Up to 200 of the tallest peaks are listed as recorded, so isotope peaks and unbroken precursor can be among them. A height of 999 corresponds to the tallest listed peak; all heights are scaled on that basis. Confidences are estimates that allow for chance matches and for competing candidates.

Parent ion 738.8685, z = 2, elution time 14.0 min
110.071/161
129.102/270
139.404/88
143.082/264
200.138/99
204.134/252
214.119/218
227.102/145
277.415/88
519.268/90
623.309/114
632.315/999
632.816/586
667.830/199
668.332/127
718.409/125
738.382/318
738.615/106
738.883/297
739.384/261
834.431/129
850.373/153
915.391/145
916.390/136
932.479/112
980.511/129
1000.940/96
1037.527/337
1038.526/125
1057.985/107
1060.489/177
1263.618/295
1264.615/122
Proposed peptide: AAAPEGFDSIKAN(+0.98)GK
Conf.: very likely, 85%
Chemical formula: C64H101N17O23; Mass error: -2.1 ppm; Intensity explained: 65%; Protein: Pyruvate:ferredoxin oxidoreductase (nifJ, A0A4P9C5U9); Protein positions: 717-731; Precursor neutral mass: 1475.722 Da; Residues whose order the peaks leave open: P4-E5, F7-D8, S9-N13, G14-K15
Ion assignments: 129.102 y1-H2O, 143.082 b2, 200.138 internal KA, 204.134 y2, 214.119 b3, 227.102 internal PE, 519.268 y10^2, 623.309 y12-H2O^2, 632.315 y12^2, 632.816 y12^2 13C, 667.830 y13^2, 668.332 y13^2 13C, 718.409 y7, 980.511 y9, 1037.527 y10, 1038.526 y10 13C, 1263.618 y12, 1264.615 y12 13C

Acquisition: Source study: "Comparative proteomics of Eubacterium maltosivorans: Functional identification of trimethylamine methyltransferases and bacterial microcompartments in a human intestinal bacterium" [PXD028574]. Source species: Eubacterium maltosivorans. Eubacterium maltosivorans, a human gut bacterium, was grown on different quaternary amines (carnitine, choline, betaine) and a further condition to identify proteins such as trimethylamine methyltransferases and bacterial microcompartment proteins involved in their degradation. Each condition was done in two biological replicates and analysed by shotgun proteomics. Sample conditions: material: cells; medium: basal medium with 2.5 g/L peptone and 2.5 g/L yeast extract; time: late exponential phase. Protease used: trypsin. Spectra were recorded on Orbitrap Exploris 480 using HCD fragmentation.